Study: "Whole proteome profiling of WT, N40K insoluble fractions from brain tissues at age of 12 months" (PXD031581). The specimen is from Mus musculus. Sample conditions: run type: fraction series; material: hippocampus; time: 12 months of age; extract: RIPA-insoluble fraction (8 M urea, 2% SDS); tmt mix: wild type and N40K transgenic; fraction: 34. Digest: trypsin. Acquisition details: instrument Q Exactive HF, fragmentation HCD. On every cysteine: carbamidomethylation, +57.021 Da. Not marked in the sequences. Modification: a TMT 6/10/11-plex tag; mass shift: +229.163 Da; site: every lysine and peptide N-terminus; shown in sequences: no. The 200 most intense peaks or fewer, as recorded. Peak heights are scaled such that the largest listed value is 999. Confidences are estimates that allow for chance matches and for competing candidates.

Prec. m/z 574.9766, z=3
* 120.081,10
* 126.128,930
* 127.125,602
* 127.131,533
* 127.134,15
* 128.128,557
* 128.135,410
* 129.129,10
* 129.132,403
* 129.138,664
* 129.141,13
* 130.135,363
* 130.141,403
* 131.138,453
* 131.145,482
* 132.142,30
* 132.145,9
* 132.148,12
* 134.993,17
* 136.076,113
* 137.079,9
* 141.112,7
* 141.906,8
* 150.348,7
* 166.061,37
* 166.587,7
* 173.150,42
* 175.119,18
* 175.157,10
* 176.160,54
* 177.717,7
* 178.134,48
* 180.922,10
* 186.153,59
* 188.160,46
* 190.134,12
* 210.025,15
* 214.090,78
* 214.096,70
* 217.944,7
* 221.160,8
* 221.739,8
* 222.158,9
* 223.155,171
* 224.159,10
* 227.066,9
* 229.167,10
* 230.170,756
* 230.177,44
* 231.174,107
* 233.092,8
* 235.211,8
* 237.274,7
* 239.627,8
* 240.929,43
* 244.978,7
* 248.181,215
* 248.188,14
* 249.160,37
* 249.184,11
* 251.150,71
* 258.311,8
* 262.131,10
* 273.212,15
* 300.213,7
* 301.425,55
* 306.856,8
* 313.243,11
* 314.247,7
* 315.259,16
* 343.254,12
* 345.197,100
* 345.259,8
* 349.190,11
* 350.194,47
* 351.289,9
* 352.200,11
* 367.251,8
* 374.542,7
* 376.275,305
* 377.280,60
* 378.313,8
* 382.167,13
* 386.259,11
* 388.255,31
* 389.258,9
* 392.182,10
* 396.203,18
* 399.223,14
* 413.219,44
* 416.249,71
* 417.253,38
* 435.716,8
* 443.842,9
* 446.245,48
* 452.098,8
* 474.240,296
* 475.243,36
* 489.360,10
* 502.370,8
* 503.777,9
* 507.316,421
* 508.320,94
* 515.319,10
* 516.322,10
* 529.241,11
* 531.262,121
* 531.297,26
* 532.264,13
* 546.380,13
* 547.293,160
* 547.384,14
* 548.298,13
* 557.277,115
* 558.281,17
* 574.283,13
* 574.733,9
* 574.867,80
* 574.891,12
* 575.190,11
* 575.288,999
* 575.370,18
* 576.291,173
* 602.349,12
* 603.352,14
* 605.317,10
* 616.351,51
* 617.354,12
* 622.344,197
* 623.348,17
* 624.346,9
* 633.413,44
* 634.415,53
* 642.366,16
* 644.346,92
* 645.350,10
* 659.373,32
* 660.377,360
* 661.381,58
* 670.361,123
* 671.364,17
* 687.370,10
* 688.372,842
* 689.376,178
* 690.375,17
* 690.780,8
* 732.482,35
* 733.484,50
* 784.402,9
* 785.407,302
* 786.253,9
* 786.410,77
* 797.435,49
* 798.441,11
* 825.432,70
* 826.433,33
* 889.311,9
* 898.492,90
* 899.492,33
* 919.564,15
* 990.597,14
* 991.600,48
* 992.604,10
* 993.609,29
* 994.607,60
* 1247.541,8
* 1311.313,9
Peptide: DETIHIYDMK
Posterior probability: 99%
Theoretical neutral mass: 1721.9064 Da | Precursor mass error: +0.9 ppm | Bond coverage: 8 of 9 | Taxon: Mus musculus | Residues whose order the peaks leave open: T3-I4
Peak assignments: 376.28 = y1; 507.32 = y2; 622.34 = y3; 785.41 = y4; 898.49 = y5; 345.20 = b1; 474.24 = b2; 688.37 = b4; 825.43 = b5; 413.22 = b5^2; 605.32 = y3-17; 557.28 = b3-18; 670.36 = b4-18; 446.25 = a2; 547.29 = a3; 660.38 = a4; 797.44 = a5; 223.16 = int(IH-28); 251.15 = int(IH); 352.20 = int(TIH); 392.18 = int(IYD); 529.24 = int(HIYD); 136.08 = immonium Y; 230.17 = whole tag; 126.13 = reporter; 127.13 = reporter; 127.13 = reporter; 127.13 = reporter; 128.13 = reporter; 128.14 = reporter; 129.13 = reporter; 129.13 = reporter; 129.14 = reporter; 129.14 = reporter; 130.14 = reporter; 130.14 = reporter; 131.14 = reporter; 131.15 = reporter; 132.14 = reporter+i; 132.15 = reporter+i; 137.08 = immonium Y+i; 224.16 = int(IH-28)+i; 231.17 = whole tag+i; 377.28 = y1+i; 475.24 = b2+i; 508.32 = y2+i; 548.30 = a3+i; 558.28 = b3-18+i; 623.35 = y3+i; 624.35 = y3+2i; 661.38 = a4+i; 671.36 = b4-18+i; 689.38 = b4+i; 690.38 = b4+2i; 786.41 = y4+i; 798.44 = a5+i; 826.43 = b5+i; 899.49 = y5+i